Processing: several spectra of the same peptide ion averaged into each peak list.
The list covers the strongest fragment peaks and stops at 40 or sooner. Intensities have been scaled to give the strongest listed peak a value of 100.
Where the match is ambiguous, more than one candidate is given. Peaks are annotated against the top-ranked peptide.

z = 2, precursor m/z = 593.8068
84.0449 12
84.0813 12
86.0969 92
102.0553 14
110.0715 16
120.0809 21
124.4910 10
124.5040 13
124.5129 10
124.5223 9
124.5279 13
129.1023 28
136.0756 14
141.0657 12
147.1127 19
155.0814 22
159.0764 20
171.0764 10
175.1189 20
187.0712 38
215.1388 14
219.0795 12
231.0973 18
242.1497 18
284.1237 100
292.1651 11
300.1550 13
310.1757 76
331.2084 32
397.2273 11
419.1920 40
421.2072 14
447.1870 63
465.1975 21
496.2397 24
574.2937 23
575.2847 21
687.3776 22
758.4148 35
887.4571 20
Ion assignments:
* 175.1189 = y1
* 331.2084 = y3
* 574.2937 = y5
* 687.3776 = y6
* 758.4148 = y7
* 887.4571 = y8
* 187.0712 = b2
* 300.1550 = b3
* 159.0764 = a2
* 84.0449 = immonium E-H2O
* 86.0969 = immonium L/I
* 102.0553 = immonium E
Best match: GELEAIQDGVR
Confidence in the match: 0.99
Runners-up: none close
Share of listed intensity explained: 35%; Protein match: Signal transduction histidine-protein kinase BaeS (baeS, P30847); Protein positions: 261-271; Protein's organism: Escherichia coli; Residues whose order the peaks leave open: G1-E2, Q7-D8, G9-V10

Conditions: Source organism: Escherichia coli. The fragments were produced by HCD.